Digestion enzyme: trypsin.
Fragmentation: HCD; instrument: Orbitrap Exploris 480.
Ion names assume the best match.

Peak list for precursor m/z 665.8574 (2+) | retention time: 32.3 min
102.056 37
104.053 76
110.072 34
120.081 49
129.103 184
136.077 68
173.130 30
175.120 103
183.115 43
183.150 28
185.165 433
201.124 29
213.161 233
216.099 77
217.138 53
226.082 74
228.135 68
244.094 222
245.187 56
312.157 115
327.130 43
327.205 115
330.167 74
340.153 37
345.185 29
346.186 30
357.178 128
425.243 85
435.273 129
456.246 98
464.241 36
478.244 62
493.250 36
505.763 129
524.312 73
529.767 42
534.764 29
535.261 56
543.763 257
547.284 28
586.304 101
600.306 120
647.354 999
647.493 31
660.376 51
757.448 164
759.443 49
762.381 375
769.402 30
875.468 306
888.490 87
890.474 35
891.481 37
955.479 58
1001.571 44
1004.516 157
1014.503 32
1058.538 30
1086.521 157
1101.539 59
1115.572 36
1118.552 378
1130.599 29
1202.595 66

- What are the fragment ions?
    175.120 y1
  435.273 y3
  647.354 y5
  762.381 y6
  875.468 y7
  1004.516 y8
  1118.552 y9
  213.161 b2
  327.205 b3
  456.246 b4
  185.165 a2
  216.099 internal-NE-CO
  226.082 internal-NE-H2O
  228.135 internal-LN
  244.094 internal-NE
  357.178 internal-LNE
  102.056 imm. E
  120.081 imm. F

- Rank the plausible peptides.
  - VLNEIDPDFIR (99%)

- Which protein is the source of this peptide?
  Radical SAM superfamily protein (SAMN02745219_00382, A0A1M6BBW2, Desulfofundulus thermosubterraneus), residues 257 to 267.

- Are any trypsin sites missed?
  Count: 0.